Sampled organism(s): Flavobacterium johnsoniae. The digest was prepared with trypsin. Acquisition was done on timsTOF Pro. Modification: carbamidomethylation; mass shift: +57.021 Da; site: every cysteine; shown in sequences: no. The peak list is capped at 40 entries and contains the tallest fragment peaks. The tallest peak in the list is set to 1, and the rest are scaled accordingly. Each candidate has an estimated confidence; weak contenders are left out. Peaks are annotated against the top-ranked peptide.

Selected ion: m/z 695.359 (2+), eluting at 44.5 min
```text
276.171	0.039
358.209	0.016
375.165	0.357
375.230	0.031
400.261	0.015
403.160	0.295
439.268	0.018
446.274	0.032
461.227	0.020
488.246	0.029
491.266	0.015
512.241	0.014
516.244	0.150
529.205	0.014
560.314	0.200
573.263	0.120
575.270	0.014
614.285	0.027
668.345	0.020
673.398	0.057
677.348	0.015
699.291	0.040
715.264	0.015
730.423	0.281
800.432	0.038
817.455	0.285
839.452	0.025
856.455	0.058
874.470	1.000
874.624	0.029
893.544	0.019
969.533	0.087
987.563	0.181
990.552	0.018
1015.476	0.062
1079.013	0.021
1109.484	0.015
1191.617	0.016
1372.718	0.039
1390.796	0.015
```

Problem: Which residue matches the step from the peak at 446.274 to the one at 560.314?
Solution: That is a gap of 114.040, so it matches asparagine (N) (residue mass 114.043).

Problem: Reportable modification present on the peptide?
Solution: Yes, the following: cyclisation to pyroglutamate on the N-terminus.

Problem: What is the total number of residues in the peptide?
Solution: Peptide length = 14 residues.

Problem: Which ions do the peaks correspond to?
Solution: 276.171 is y2; 358.209 is y3-NH3; 375.165 is a4; 375.230 is y3; 403.160 is b4; 446.274 is y4; 488.246 is a5; 516.244 is b5; 560.314 is y5; 573.263 is b6; 673.398 is y6; 730.423 is y7; 800.432 is y8-NH3; 817.455 is y8; 856.455 is y9-H2O; 874.470 is y9; 969.533 is y10-H2O; 987.563 is y10; 1015.476 is b11

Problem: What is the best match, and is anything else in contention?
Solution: [Gln->pyro-Glu]-QSGFLGSGINAVTR 99%

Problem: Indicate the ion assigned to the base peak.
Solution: The peak at m/z 874.470 comes from y9, that is, the last 9 residues (GSGINAVTR), charge 1+.

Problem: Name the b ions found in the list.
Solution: b4, b5, b6 and b11.

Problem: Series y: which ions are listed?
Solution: y2, y3, y4, y5, y6, y7, y8, y9 and y10.

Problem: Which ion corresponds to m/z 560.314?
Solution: mz=560.314; ion=y5; description=the last 5 residues (NAVTR), charge 1+